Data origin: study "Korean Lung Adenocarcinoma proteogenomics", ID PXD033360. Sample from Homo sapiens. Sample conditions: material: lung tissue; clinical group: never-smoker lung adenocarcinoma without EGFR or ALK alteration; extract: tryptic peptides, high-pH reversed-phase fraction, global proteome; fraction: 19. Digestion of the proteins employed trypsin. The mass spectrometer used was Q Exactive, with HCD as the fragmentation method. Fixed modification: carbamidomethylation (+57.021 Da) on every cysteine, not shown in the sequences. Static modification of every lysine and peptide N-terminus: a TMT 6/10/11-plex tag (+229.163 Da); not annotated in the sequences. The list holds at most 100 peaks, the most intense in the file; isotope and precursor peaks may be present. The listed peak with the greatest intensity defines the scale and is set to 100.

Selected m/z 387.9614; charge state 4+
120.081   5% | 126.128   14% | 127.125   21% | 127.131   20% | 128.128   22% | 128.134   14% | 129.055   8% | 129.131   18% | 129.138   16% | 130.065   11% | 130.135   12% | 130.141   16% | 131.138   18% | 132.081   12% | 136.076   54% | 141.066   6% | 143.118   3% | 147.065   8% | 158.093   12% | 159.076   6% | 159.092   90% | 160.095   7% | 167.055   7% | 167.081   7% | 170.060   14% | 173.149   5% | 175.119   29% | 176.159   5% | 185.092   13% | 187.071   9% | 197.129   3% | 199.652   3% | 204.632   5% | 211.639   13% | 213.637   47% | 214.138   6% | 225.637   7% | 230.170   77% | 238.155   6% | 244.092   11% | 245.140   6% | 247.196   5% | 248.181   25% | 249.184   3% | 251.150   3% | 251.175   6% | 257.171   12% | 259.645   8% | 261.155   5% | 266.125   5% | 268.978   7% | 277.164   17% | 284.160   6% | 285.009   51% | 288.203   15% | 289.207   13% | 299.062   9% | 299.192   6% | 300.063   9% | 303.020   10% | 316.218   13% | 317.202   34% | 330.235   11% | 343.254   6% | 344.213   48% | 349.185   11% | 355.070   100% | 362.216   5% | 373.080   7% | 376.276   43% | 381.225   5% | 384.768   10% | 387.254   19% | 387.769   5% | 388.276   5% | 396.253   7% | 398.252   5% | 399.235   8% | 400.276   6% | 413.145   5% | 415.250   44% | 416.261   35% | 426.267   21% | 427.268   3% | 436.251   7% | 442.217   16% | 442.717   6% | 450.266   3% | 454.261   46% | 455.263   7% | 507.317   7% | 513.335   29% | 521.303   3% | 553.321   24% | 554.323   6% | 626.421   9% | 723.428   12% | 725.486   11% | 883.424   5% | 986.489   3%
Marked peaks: y1 175.119; y2 288.203; y3 416.261; y4 553.321; y4^2 277.164; y6 723.428; y6^2 362.216; b1 317.202; b2 454.261; b4^2 349.185; b6 883.424; b6^2 442.217; y1-17 158.093; y3-18 398.252; y3-17 399.235; b2-18 436.251; a2 426.267; int. GEG 244.092; immonium W 159.092; intact tag 230.170; reporter ion 126.128; reporter ion 127.125; reporter ion 127.131; reporter ion 128.128; reporter ion 128.134; reporter ion 129.131; reporter ion 129.138; reporter ion 130.135; reporter ion 130.141; reporter ion 131.138; immonium W M+1 160.095; a2 M+1 427.268; b6^2 M+1 442.717; b2 M+1 455.263; y4 M+1 554.323
Likeliest peptide: SHWGEGLHQLR
Assignment confidence: confident, 99%
Lower-ranked matches: none found
Modified residues: only the fixed ones; Bond coverage: 9 of 10; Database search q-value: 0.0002; Source protein: EMI domain-containing protein 1 (EMID1, Q96A84); Position in protein: 369-379; Protein's organism: Homo sapiens; Residues the ladder does not order: W3-G4